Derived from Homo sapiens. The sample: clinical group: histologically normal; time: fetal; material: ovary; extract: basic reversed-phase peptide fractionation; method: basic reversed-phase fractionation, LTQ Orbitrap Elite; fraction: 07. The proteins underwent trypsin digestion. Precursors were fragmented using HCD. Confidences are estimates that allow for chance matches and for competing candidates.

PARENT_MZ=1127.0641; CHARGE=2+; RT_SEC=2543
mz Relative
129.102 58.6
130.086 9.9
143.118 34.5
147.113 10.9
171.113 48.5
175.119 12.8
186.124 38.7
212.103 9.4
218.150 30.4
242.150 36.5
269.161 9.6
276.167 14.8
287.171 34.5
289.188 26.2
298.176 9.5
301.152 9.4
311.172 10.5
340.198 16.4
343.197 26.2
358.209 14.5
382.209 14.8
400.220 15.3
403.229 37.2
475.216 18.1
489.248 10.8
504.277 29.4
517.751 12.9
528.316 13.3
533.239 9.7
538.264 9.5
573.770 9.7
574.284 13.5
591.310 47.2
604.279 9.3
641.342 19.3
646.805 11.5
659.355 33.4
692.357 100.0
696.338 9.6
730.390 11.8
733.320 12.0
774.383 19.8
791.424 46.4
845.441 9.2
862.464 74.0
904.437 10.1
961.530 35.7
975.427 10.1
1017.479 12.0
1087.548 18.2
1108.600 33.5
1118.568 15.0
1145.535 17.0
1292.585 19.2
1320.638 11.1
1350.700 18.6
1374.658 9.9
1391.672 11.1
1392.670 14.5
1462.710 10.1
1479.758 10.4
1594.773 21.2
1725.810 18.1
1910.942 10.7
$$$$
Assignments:
mz,ion
129.102,y1-H2O
130.086,y1-NH3
143.118,a2
147.113,y1
171.113,b2
186.124,internal GK
218.150,y2
242.150,b3
269.161,internal TGK-H2O
287.171,internal TGK
289.188,y3
343.197,b4
358.209,internal ATGK
382.209,b5-H2O
400.220,b5
403.229,y4
489.248,internal NQFV
504.277,y5
528.316,b6
574.284,y6-NH3
591.310,y6
641.342,b7-H2O
646.805,b12++
659.355,b7
692.357,y7
696.338,b13++
774.383,b8
791.424,y8
845.441,y9-NH3
862.464,y9
961.530,y10
1017.479,b10
1108.600,y11
1118.568,p-NH3++
1145.535,b11
1292.585,b12
1350.700,y13
1374.658,b13-NH3
1391.672,b13
1392.670,b13 iso1
1462.710,b14
1479.758,y14
1594.773,y15
1725.810,y16
1910.942,y18
Best hit: AVATGKMDENQFVAVTSTNAAK
Match confidence: almost certain, 99%
Alternatives: -
Chemical formula: C95H157N27O34S | Precursor error: +1.3 ppm | Precursor neutral mass: 2252.114 Da